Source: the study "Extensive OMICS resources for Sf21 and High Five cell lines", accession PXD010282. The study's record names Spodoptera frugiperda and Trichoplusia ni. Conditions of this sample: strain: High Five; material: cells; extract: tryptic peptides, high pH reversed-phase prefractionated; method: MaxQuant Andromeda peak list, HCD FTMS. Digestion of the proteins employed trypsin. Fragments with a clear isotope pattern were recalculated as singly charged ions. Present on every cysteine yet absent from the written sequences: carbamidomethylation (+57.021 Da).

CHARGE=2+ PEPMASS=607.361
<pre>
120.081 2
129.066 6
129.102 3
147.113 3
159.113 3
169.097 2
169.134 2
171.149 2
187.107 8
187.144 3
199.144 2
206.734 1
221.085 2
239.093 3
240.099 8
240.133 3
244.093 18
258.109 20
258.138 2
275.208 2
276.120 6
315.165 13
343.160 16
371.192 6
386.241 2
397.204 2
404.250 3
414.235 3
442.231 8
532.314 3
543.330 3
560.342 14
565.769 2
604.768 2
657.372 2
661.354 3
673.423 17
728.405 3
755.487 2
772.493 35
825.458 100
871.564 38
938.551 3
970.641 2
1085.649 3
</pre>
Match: GADVVVLGVEKK [99%]
Elemental formula: C54H96N14O17
Calculated monoisotopic mass: 1212.7078 Da
Matched intensity: 50%
Bond coverage: 9 of 11
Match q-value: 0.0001
Measured neutral mass: 1212.707 Da
Fragment matches:
* 147.113 = y1
* 275.208 = y2
* 404.250 = y3
* 560.342 = y5
* 673.423 = y6
* 772.493 = y7
* 871.564 = y8
* 970.641 = y9
* 1085.649 = y10
* 543.330 = y10^2
* 129.066 = b2
* 244.093 = b3
* 343.160 = b4
* 442.231 = b5
* 129.102 = y1-H2O
* 386.241 = y3-H2O
* 315.165 = a4
* 414.235 = a5
* 171.149 = internal VV-CO
* 199.144 = internal VV